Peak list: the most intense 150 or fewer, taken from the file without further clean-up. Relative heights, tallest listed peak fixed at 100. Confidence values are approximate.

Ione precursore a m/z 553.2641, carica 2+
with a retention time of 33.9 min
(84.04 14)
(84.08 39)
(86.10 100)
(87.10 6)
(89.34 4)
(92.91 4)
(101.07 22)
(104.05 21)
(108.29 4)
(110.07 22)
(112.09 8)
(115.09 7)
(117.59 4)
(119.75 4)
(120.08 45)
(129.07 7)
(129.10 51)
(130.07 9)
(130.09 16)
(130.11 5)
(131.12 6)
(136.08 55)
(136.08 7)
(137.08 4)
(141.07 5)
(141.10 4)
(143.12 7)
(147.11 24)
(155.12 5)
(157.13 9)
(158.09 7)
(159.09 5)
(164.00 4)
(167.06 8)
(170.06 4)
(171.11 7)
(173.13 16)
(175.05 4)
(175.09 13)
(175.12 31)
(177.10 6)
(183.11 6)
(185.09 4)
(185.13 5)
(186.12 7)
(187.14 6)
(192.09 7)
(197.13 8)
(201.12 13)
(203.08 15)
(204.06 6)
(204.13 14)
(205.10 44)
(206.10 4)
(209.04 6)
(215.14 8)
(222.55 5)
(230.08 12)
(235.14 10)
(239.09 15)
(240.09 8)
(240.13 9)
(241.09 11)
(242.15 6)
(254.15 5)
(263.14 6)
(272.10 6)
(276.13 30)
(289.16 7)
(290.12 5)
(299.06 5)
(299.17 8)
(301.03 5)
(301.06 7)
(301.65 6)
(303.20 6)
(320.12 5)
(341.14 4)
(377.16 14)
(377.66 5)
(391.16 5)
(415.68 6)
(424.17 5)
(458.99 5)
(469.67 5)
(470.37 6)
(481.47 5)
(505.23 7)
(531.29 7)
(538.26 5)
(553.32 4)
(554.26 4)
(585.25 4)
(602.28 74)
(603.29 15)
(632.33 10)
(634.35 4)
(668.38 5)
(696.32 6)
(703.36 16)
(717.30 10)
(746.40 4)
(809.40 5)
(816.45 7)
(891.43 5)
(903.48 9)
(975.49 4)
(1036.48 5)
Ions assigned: [(84.04, "immonium E-H2O"), (86.10, "immonium L/I"), (87.10, "immonium L/I 13C"), (112.09, "immonium R-NH3"), (120.08, "immonium F"), (158.09, "y1-NH3"), (175.12, "y1"), (177.10, "a2"), (205.10, "b2"), (206.10, "b2 13C"), (242.15, "GAI internal"), (276.13, "b3"), (289.16, "y3"), (301.65, "y6²⁺"), (505.23, "y5"), (602.28, "y6"), (603.29, "y6 13C"), (717.30, "y7")]
ID: FGAIDPSEGGR (99%)
Mods: none | Chemical formula: C47H72N14O17 | Monoisotopic mass: 1104.5200 Da | Precursor error: -5.7 ppm | Share of listed intensity explained: 34% | Backbone bonds with an ion: 7 of 10 | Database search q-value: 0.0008 | Protein match: Putative TonB-dependent receptor (NITMOv2_0566, A0A0K2G8T2) | Protein positions: 267-277 | Precursor neutral mass: 1104.514 Da
Looks chimeric with: MASLAQSEIR [z=2] - b2 203.08, b3 290.12, y5 632.33, y7 816.45, y8 903.48

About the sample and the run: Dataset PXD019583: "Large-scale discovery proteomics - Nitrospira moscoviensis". Organism(s): Nitrospira moscoviensis. Experimental condition: run type: fraction series; strain: M-1; genome: NZ_CP011801.1; material: cells; medium: NOB mineral salts medium with nitrite; setting: membrane bioreactor, steady state; extract: soluble protein fraction, high pH reversed-phase fractionated; fraction: high pH fraction 3. Proteolysis was carried out with trypsin. Data acquired on Q Exactive.